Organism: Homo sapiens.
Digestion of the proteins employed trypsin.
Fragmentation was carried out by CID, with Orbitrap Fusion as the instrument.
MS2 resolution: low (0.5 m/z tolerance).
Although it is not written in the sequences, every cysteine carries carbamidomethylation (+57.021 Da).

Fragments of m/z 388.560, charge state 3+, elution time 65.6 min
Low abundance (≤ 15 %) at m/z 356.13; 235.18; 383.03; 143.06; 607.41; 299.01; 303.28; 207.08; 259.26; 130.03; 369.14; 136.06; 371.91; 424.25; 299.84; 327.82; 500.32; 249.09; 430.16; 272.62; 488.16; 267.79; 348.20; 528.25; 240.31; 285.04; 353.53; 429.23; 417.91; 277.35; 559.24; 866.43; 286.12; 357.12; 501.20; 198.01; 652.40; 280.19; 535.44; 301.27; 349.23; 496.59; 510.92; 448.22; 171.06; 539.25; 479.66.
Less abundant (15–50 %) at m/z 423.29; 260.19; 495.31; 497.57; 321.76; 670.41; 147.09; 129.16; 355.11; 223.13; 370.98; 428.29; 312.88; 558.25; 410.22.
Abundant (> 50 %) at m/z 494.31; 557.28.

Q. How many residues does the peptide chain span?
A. Its length is 10 residues.

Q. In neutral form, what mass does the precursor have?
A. With 1.00728 as the proton mass, (m/z − 1.00728) × 3 = 1162.658 Da.

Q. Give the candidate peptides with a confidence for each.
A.
  GLKEELAYLK (confidence 99%)

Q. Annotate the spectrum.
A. 494.31: y4 | 557.28: b5 | 423.29: y3 | 260.19: y2 | 495.31: y4 M+1 | 497.57: y8++ | 670.41: b6 | 147.09: y1 | 428.29: b4 | 558.25: b5 M+1 | 410.22: b4-H2O | 143.06: a2 | 607.41: y5 | 136.06: immonium Y | 424.25: y3 M+1 | 500.32: b9-H2O++ | 429.23: b4 M+1 | 652.40: b6-H2O | 171.06: b2 | 539.25: b5-H2O

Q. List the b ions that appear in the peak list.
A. b2, b4, b5 and b6.

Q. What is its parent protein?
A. Keratin, type I cytoskeletal 19 (KRT19, P08727), residues 206 to 215.

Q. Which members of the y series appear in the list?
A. y1, y2, y3, y4, y5 and y8.